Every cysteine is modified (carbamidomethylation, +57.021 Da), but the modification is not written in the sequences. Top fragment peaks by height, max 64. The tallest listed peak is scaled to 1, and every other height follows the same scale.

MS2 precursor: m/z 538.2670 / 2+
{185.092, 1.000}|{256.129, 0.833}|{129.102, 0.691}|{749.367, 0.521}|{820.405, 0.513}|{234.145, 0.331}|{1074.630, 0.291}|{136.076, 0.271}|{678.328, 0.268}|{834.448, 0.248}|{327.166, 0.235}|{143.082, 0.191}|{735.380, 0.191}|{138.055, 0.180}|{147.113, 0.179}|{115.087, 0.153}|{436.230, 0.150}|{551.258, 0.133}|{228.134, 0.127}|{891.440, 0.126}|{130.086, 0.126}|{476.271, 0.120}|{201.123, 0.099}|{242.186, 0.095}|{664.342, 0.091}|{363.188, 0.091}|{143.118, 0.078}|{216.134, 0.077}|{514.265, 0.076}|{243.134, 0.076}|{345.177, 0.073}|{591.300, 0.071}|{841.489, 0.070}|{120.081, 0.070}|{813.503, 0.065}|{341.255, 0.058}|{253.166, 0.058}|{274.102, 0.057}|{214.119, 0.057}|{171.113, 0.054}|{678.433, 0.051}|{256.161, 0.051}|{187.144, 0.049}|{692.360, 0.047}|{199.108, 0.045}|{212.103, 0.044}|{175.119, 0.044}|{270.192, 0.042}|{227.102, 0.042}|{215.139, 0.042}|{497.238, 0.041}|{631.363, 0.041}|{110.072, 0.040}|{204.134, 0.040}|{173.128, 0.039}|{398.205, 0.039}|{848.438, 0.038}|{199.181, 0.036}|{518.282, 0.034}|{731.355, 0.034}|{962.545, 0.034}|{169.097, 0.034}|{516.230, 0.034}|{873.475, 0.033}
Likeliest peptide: [+42.0106]-AAAAASDLESK (99%)
Error: +0.1 ppm | Backbone bonds with an ion: 9 of 10 | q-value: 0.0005 | Source protein: Protein SGT1 homolog (LOC100838478, I1HPK3) | Protein's organism: Brachypodium distachyon | Measured neutral mass: 1074.519 Da | Order taken from the database: A1-A2
Peak assignments:
115.087: internal-AA-CO
129.102: y1-H2O
130.086: y1-NH3
143.082: internal-AA
147.113: y1
185.092: b2
214.119: internal-AAA
215.139: internal-LE-CO
216.134: y2-H2O
228.134: a3
234.145: y2
243.134: internal-LE
256.129: b3
274.102: internal-ASD
327.166: b4
345.177: y3-H2O
363.188: y3
398.205: b5
476.271: y4
591.300: y5
678.328: y6
731.355: y7-H2O
749.367: y7
820.405: y8
891.440: y9

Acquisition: Sample origin: Brachypodium distachyon. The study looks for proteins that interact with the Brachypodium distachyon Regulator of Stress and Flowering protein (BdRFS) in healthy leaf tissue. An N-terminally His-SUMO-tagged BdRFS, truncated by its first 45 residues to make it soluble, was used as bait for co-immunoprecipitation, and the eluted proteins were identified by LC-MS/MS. Conditions of this sample: material: leaf; health: healthy; extract: co-immunoprecipitation eluate, in-gel trypsin digest. Proteins were subjected to digestion with trypsin. Acquired on Q Exactive HF. These are deconvoluted peaks, so an ion of higher charge, the precursor included, can appear at its 1+ m/z.